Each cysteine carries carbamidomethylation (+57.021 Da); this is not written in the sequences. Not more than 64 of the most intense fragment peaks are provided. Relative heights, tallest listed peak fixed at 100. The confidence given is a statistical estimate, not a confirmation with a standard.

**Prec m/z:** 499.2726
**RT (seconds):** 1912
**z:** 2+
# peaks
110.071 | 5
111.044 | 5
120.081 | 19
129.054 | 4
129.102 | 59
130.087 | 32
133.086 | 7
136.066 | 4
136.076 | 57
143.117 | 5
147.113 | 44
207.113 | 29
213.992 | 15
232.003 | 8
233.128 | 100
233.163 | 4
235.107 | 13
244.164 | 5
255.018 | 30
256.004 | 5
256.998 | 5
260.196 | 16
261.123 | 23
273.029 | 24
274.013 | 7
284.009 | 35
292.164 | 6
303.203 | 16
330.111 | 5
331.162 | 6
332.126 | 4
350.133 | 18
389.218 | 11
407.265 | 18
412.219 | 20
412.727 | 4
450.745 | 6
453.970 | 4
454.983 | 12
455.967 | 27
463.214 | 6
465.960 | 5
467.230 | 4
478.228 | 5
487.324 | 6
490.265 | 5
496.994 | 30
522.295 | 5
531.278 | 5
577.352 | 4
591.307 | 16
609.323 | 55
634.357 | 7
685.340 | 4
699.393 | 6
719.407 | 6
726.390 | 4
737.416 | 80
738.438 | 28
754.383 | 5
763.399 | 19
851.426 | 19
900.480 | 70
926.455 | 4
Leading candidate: PYKSDFLK
Est. probability: 99%
Modified residues: none
Chemical formula: C48H72N10O13
Error: +2.6 ppm
Intensity explained: 61%
Cleavages seen: 7 of 7
Protein's organism: Homo sapiens
Fragment assignments: imm F (120.081); y1-H2O (129.102); y1-NH3 (130.087); imm Y (136.076); y1 (147.113); a2 (233.128); y2 (260.196); b2 (261.123); internal-YK (292.164); internal-KSD (331.162); internal-SDF (350.133); b3 (389.218); y3 (407.265); y7++ (450.745); internal-SDFL (463.214); internal-KSDF (478.228); prec-H2O++ (490.265); y4 (522.295); y5-H2O (591.307); y5 (609.323); y6-H2O (719.407); y6 (737.416); b7 (851.426); y7 (900.480)

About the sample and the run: The sample originates from Homo sapiens. Tandem mass spectra were obtained by HCD.